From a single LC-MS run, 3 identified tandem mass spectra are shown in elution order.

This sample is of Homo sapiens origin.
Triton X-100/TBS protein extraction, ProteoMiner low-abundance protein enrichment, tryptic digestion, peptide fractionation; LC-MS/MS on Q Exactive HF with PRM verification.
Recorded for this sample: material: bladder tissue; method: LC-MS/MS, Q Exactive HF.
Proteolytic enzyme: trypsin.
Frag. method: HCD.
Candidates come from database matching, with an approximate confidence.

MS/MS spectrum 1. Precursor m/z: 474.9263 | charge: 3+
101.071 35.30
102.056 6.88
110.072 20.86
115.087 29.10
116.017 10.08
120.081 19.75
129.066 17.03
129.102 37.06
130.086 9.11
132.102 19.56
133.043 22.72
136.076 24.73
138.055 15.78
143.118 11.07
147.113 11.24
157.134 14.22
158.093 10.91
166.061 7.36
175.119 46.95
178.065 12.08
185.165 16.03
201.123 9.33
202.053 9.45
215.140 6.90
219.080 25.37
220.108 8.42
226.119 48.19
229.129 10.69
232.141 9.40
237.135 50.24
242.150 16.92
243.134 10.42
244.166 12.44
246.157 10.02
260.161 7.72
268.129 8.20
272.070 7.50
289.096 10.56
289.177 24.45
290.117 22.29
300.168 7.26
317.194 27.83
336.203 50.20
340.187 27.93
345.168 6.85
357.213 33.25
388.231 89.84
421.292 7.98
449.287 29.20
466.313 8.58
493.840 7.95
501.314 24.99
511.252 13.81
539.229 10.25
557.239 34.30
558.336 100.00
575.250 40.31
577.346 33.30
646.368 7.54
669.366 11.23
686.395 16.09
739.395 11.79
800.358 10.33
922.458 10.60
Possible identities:
1. VHVIQC(+57.02)QGLAAAR - high, 99%
Fragment ions:
101.071	imm(Q)
110.072	imm(H)
133.043	imm(C(cam))
158.093	y1-NH3
175.119	y1
229.129	y2-NH3
237.135	b2
242.150	IQ internal
246.157	y2
289.096	QC(+57.02) internal
289.177	b5^2
300.168	y3-NH3
317.194	y3
336.203	b3
388.231	y4
421.292	a4
449.287	b4
501.314	y5
558.336	y6
577.346	b5
669.366	y7-NH3
686.395	y7
922.458	b8

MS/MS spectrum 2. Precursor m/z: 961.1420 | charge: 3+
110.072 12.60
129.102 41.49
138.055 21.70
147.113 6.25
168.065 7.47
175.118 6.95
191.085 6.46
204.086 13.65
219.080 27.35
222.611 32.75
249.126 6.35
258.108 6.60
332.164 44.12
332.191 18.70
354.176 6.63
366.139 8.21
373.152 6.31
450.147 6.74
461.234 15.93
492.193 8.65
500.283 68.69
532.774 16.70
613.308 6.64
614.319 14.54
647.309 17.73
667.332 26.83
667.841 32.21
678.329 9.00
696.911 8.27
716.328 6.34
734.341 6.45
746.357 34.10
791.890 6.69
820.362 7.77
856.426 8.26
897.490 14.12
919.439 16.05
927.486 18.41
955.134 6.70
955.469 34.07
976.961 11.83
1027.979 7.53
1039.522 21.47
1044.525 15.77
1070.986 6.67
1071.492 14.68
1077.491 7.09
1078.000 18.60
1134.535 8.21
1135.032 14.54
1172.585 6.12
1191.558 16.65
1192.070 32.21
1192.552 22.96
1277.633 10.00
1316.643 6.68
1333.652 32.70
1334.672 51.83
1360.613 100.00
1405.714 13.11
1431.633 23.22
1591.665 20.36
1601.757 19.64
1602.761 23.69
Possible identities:
1. KATGQQLTTN(+0.98)GAQTFGPDHADQLPAGQK - fairly high, 90%
Fragment ions:
110.072	imm(H)
129.102	y1-H2O
147.113	y1
332.191	y3
354.176	PAGQ internal
500.283	y5
532.774	y10^2
614.319	b6
667.332	y13^2
919.439	y18^2
927.486	y9
955.134	precursor-H2O^3
955.469	precursor-NH3^3
976.961	y19^2
1044.525	b10
1070.986	b21^2
1071.492	b21^2 iso1
1078.000	y21^2
1134.535	y22^2
1135.032	b22^2
1172.585	b12
1191.558	b23^2
1192.070	b23^2 iso1
1316.643	y13-NH3
1333.652	y13

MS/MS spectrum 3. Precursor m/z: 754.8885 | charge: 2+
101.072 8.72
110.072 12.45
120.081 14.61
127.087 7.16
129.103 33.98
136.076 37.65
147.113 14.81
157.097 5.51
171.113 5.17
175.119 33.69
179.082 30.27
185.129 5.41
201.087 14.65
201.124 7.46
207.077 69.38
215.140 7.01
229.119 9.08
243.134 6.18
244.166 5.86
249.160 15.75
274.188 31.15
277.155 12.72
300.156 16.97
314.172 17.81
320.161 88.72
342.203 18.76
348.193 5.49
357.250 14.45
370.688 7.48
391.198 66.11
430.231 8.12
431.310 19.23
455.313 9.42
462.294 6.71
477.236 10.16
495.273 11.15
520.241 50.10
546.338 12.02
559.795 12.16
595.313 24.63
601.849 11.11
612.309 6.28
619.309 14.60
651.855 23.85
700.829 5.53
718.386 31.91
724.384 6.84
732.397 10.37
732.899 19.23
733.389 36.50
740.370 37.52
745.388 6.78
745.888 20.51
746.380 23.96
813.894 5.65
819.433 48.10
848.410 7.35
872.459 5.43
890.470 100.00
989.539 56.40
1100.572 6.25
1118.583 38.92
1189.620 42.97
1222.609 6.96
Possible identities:
1. (+43.01)-YLAEVATGDDKKR - high, 99%
Fragment ions:
136.076	imm(Y)
171.113	VA internal
175.119	y1
179.082	a1
185.129	LA internal
201.087	AE internal
201.124	EV-CO internal
207.077	b1
229.119	EV internal
300.156	AEV internal
314.172	LAE internal
320.161	b2
391.198	b3
431.310	y3
495.273	y9^2
520.241	b4
546.338	y4
559.795	y10^2
595.313	y11^2
619.309	b5
651.855	y12^2
718.386	y6
745.888	precursor-H2O^2
746.380	precursor-NH3^2
819.433	y7
848.410	b8
872.459	y8-H2O
890.470	y8
989.539	y9
1100.572	y10-H2O
1118.583	y10
1189.620	y11